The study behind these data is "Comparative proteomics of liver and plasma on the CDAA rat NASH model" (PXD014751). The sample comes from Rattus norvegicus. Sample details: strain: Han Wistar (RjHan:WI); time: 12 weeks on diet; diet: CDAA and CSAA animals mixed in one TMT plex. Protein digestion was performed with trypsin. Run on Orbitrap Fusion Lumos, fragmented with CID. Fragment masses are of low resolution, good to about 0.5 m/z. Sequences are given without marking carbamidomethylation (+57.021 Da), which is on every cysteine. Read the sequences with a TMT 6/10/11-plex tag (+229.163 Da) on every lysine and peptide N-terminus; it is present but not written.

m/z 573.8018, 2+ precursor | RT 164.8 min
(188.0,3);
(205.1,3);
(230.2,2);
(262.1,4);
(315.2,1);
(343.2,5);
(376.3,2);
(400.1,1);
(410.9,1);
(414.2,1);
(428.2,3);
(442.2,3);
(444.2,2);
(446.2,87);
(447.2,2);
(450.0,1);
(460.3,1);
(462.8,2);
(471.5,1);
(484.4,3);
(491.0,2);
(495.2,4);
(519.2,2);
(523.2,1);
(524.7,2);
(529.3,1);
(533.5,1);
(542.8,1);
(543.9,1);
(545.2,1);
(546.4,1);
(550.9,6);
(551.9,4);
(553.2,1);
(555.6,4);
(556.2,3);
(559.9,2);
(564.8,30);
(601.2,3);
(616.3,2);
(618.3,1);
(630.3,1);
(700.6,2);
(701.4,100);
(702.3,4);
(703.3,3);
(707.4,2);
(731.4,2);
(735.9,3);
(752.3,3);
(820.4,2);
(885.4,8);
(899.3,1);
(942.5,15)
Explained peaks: 205.1 (y1); 262.1 (y2); 446.2 (y4); 343.2 (b1); 444.2 (b2); 701.4 (b5); 885.4 (b7); 942.5 (b8); 188.0 (y1-NH3); 428.2 (y4-H2O); 556.2 (y6-H2O); 564.8 (precursor-H2O^2); 447.2 (y4 isotope); 702.3 (b5 isotope)
Sequence: LTEGAPSGW
Assignment confidence: 0.99
Chemical formula: C49[13C]4H80N11[15N]O16 | Theoretical neutral mass: 1145.5920 Da | Share of listed intensity explained: 77% | Backbone bonds with an ion: 5 of 8 | Order taken from the database: E3-A5, P6-S7